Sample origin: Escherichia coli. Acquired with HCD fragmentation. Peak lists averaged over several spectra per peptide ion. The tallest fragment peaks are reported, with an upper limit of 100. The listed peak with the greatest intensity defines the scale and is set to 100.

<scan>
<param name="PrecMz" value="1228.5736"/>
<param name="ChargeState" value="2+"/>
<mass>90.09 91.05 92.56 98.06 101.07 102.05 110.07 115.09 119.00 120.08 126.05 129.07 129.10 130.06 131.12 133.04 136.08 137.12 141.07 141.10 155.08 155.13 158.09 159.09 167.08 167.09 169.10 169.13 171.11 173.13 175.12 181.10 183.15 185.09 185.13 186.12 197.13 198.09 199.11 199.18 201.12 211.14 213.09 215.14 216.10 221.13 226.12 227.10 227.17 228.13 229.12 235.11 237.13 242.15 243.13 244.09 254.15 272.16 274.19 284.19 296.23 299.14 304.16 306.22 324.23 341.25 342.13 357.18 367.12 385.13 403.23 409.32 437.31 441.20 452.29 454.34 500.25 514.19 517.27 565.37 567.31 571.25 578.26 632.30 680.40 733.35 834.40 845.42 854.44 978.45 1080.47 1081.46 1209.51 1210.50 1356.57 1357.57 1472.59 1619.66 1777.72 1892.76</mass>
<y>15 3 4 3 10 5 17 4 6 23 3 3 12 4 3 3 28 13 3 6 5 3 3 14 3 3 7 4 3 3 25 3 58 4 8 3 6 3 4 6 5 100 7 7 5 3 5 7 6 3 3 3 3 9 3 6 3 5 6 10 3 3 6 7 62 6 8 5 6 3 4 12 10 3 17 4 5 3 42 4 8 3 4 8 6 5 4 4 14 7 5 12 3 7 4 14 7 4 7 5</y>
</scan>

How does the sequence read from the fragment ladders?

A neutral mass of 2455.133 Da follows from the precursor at m/z 1228.5736 with charge 2+.

Reading from the C-terminal end, the y series starts at water plus a proton (19.018):
y1 175.12: +156.10 = R
y2 304.16: +129.04 = E
y3 403.23: +99.07 = V
y4 517.27: +114.04 = N
y5 632.30: +115.03 = a mass that would fit D
y6 733.35: +101.05 = T
y7 834.40: +101.05 = T
y9 978.45: +144.05 = a gap that may be G + S (this step gives no order)
y10 1081.46: +103.01 = C
y11 1210.50: +129.04 = E
y12 1357.57: +147.07 = F
y13 1472.59: +115.02 = D
y14 1619.66: +147.07 = F
y16 1777.72: +158.06 = a gap that may be A + S, or G + T (this step gives no order)
Last y ion to whole peptide (MH+): 678.42 = a gap of unknown composition

The b series goes from the N-terminus, and its starting value is a proton (1.007):
b2 211.14: +210.13 = a gap that may be L/I + P (this step gives no order)
b3 324.23: +113.09 = L/I
b4 437.31: +113.08 = L/I
b5 565.37: +128.06 = Q

Between the cleavages of b 565.37 and y 1777.72, by the precursor mass: 114.06 = N

The steps fix [gap 210.13]LLQN[gap 158.06]FDFEC[gap 144.05]TT[gap 115.03]NVER, where a mass stands for residues that they leave open. Mass does not tell L from I, so L stands for either.

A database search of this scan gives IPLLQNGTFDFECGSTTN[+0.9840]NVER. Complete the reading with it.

210.13 Da is IP, whose residues add up to 210.137.
158.06 Da is GT, whose residues add up to 158.069.
144.05 Da is GS, whose residues add up to 144.053.
115.03 Da is N[+0.9840], whose residues add up to 115.027.
The whole peptide comes to 2455.133 Da, against 2455.133 measured.

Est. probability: 98%
Fragment ions: imm(Q) = 101.07 | imm(E) = 102.05 | imm(F) = 120.08 | y1-NH3 = 158.09 | y1 = 175.12 | a2 = 183.15 | LL-CO internal = 199.18 | VE-CO internal = 201.12 | b2 = 211.14 | LL internal = 227.17 | VE internal = 229.12 | LQ internal = 242.15 | a3 = 296.23 | y2 = 304.16 | b3-H2O = 306.22 | b3 = 324.23 | y3 = 403.23 | a4 = 409.32 | b4 = 437.31 | PLLQ internal = 452.29 | y4-NH3 = 500.25 | y4 = 517.27 | b5 = 565.37 | y5 = 632.30 | y6 = 733.35 | y7 = 834.40 | y9 = 978.45 | y10 = 1081.46 | y11 = 1210.50 | y12 = 1357.57 | y13 = 1472.59 | y14 = 1619.66 | y16 = 1777.72